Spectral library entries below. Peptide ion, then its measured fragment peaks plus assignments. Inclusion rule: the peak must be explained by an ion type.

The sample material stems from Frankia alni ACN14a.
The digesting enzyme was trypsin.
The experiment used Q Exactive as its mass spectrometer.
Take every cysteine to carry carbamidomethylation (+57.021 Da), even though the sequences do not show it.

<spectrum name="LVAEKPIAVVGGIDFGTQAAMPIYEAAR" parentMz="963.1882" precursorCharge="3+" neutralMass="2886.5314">
<mz>200.103 201.087 211.144 213.160 230.113 235.107 240.134 246.156 258.144 263.103 282.181 284.196 317.193 329.183 343.161 381.252 410.221 413.239 446.235 480.319 503.248 541.336 567.843 609.299 638.389 681.905 751.474 802.413 819.436 822.501 921.578 934.012 950.476 961.020 969.540 1020.649 1021.506 1077.680 1092.550 1116.570 1134.694 1203.585 1220.606 1247.777 1321.658 1360.680 1361.665 1362.804 1378.679 1509.879 1525.754 1640.767</mz>
<intensity>2 3 4 9 3 2 5 2 3 2 6 5 8 3 8 6 5 6 5 4 2 4 3 10 4 3 4 3 100 10 18 3 46 4 2 15 59 3 53 4 11 6 19 6 8 4 4 10 20 2 6 7</intensity>
<ion>"int. QA" "int. AE" "int. PI" "b2" "int. TQ" "int. DF-CO" "int. EK-H2O" "y2" "int. EK" "int. DF" "int. PIA" "b3" "y3" "int. AEK" "int. GGID" "int. PIAV" "y7^2" "b4" "y4" "int. PIAVV" "int. PIYE" "b5" "b12^2" "y5" "b6" "b14^2" "b7" "y7-NH3" "y7" "b8" "b9" "b19^2" "y8" "b20-NH3^2" "b20^2" "b10" "y9" "b11" "y10" "y22-H2O^2" "b12" "y11-NH3" "y11" "b13" "y12" "y13-H2O" "y13-NH3" "b14" "y13" "b15" "y14" "y15"</ion>
</spectrum>
Confidence in the match: 99%

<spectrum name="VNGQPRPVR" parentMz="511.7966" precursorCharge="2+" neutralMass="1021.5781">
<mz>72.081 101.071 112.087 158.092 175.119 186.124 197.092 214.119 271.139 300.130 304.188 312.699 371.241 382.171 405.240 453.747 462.264 502.792 503.283 607.367 624.386 652.354 792.446 848.469 906.492</mz>
<intensity>45 5 10 4 100 4 4 28 22 5 4 16 24 3 17 11 17 16 47 83 11 15 22 26 12</intensity>
<ion>"imm V" "imm Q" "imm R-NH3" "y1-NH3" "y1" "a2" "b2-NH3" "b2" "b3" "int. NGQ" "y5-NH3^2" "y5^2" "y3" "b4-NH3" "y7^2" "y8-NH3^2" "y8^2" "p-H2O^2" "p-NH3^2" "y5-NH3" "y5" "b6" "y7-NH3" "b8" "y8-NH3"</ion>
</spectrum>
Confidence in the match: 99%

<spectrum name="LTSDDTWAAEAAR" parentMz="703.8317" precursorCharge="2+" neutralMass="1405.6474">
<mz>115.087 143.082 158.092 159.092 161.092 171.077 175.119 187.144 189.087 197.128 203.067 215.139 217.082 246.154 284.161 286.104 300.081 300.164 304.114 317.193 318.094 399.188 419.140 446.238 514.216 517.273 532.227 588.310 615.267 774.390 801.342 875.438 990.464 1105.493 1174.515 1192.524 1293.576</mz>
<intensity>5 2 5 7 7 8 32 80 10 27 8 48 6 8 14 5 2 2 5 28 11 5 20 23 3 51 4 99 6 79 2 53 35 27 8 100 18</intensity>
<ion>"int. AA-CO" "int. AA" "y1-NH3" "imm W" "int. TS-CO" "int. TS-H2O" "y1" "a2" "int. TS" "b2-H2O" "int. SD" "b2" "int. DT" "y2" "b3-H2O" "int. TSD-H2O" "int. SDD-H2O" "y3-NH3" "int. TSD" "y3" "int. SDD" "b4-H2O" "int. TSDD" "y4" "b5-H2O" "y5" "b5" "y6" "b6-H2O" "y7" "b7-H2O" "y8" "y9" "y10" "y11-H2O" "y11" "y12"</ion>
</spectrum>
Confidence in the match: 99%

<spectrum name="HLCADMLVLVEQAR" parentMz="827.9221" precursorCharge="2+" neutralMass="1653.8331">
<mz>175.119 213.160 223.155 246.156 251.150 347.103 374.215 393.171 411.183 478.141 482.215 503.258 597.245 602.328 715.412 728.285 814.484 818.918 841.371 927.568 940.438 1058.605 1152.584 1173.630 1244.666 1404.698 1517.786</mz>
<intensity>24 2 89 2 100 3 9 8 7 2 6 8 10 9 18 6 18 8 8 15 7 20 2 15 25 84 19</intensity>
<ion>"y1" "int. LV" "a2" "y2" "b2" "int. CAD" "y3" "b3-H2O" "b3" "int. CADM" "b4" "y4" "b5" "y5" "y6" "b6" "y7" "p-H2O^2" "b7" "y8" "b8" "y9" "b10" "y10" "y11" "y12" "y13"</ion>
</spectrum>
Confidence in the match: 99%

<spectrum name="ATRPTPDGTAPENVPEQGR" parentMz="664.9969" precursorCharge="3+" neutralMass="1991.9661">
<mz>158.093 169.097 171.113 175.119 199.108 213.086 227.103 232.139 270.108 293.651 329.191 341.145 355.160 360.199 371.156 440.217 449.224 475.734 484.740 489.238 504.250 504.740 513.254 527.295 548.768 569.274 586.295 654.812 685.363 704.341 739.374 796.394 799.406 869.444 879.434 897.444 911.420 928.448 940.488 950.462 968.479 1007.484 1008.467 1025.503 1096.537 1194.563 1308.616 1379.684 1407.694</mz>
<intensity>2 2 1 16 13 2 16 1 1 12 5 25 2 9 1 21 5 4 3 5 1 5 24 7 1 5 100 1 9 3 12 6 22 4 12 15 2 10 27 5 51 1 5 46 1 3 5 3 1</intensity>
<ion>"y1-NH3" "int. AP" "int. PT-CO" "y1" "int. PT" "int. PD" "int. PE" "y2" "int. PDG" "y5^2" "b3" "int. PEN" "int. PEQ" "y3" "int. TPDG" "b9-H2O^2" "b9^2" "b10-H2O^2" "b10^2" "y4" "y9-H2O^2" "y9-NH3^2" "y9^2" "b5" "y10^2" "y5-NH3" "y5" "b13^2" "y6" "b14^2" "b7" "b8" "y7" "a9" "b9-H2O" "b9" "y8-NH3" "y8" "a10" "b10-H2O" "b10" "y9-H2O" "y9-NH3" "y9" "y10" "b12" "b13" "a14" "b14"</ion>
</spectrum>
Confidence in the match: 99%

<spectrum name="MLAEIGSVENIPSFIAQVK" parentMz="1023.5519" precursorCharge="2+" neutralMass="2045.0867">
<mz>147.113 185.129 200.103 201.087 215.139 217.137 243.134 245.132 246.181 299.172 314.172 316.169 356.229 357.214 371.193 374.239 427.254 445.211 445.276 460.258 516.282 615.315 644.341 684.338 702.354 705.431 783.408 792.463 801.414 871.503 872.486 889.515 1002.600 1116.641 1157.590 1227.670 1245.685 1344.754 1431.785 1470.806 1471.787 1488.809 1601.893</mz>
<intensity>3 5 4 15 3 22 2 28 6 2 21 27 4 4 3 6 5 33 22 3 6 3 14 5 3 7 4 3 4 3 5 100 12 15 5 4 26 10 10 3 5 33 7</intensity>
<ion>"y1" "int. LA" "int. AQ" "int. AE" "int. EI-CO" "a2" "int. EI" "b2" "y2" "int. AQV" "int. LAE" "b3" "y3-H2O" "y3-NH3" "int. AEIG" "y3" "int. LAEI" "b4" "y4" "int. FIAQ" "int. PSFIA" "b6" "int. PSFIAQ" "b7-H2O" "b7" "y6" "b8-H2O" "y7" "b8" "y8-H2O" "y8-NH3" "y8" "y9" "y10" "b11" "y11-H2O" "y11" "y12" "y13" "y14-H2O" "y14-NH3" "y14" "y15"</ion>
</spectrum>
Confidence in the match: 99%